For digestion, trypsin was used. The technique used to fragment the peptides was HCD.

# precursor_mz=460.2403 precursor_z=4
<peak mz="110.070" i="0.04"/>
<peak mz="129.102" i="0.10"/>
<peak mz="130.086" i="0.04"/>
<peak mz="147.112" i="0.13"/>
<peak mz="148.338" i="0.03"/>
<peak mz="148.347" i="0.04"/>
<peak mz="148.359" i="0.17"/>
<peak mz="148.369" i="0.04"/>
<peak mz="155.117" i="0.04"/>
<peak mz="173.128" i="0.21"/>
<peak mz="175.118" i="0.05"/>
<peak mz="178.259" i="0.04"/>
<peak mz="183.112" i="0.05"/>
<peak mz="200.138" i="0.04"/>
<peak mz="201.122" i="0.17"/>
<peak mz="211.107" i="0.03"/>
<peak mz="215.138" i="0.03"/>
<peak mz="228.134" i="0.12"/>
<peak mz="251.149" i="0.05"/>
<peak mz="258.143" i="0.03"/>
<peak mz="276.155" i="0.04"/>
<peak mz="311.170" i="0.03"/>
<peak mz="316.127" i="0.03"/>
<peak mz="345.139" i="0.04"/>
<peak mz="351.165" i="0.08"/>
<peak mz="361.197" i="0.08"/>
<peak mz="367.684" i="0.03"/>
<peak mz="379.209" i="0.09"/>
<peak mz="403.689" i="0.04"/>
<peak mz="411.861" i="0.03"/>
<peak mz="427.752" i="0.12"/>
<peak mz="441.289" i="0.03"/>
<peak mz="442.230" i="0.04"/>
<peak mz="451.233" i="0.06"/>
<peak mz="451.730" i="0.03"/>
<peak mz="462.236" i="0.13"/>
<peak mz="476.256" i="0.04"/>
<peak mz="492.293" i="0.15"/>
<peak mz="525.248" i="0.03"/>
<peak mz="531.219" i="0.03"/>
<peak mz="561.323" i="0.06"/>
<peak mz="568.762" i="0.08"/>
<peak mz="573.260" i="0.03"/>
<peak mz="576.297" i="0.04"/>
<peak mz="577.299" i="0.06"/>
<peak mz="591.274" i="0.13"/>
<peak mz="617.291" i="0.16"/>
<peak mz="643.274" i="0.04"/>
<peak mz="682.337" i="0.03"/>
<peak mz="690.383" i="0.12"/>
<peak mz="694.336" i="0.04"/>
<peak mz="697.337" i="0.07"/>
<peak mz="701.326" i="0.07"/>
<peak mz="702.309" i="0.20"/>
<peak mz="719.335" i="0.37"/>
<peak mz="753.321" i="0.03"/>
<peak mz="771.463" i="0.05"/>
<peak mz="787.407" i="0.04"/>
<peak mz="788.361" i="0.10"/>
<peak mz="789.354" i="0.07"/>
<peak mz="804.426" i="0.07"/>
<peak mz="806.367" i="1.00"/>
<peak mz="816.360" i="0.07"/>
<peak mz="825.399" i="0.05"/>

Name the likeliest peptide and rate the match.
{"HLQLLPSSHQGHDVNR": "99%"}

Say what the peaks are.
110.070 immonium H, 175.118 y1, 251.149 b2, 361.197 b3-H2O, 379.209 b3, 411.861 y11³⁺, 492.293 b4, 525.248 y9²⁺, 568.762 y10²⁺, 617.291 y11²⁺, 697.337 y6, 825.399 y7

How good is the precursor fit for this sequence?
Compared with the calculated m/z (460.2409), the error amounts to -1.2 ppm.

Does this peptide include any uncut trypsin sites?
No missed sites.

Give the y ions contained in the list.
y1, y6, y7, y9, y10 and y11.

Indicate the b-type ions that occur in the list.
b2, b3 and b4.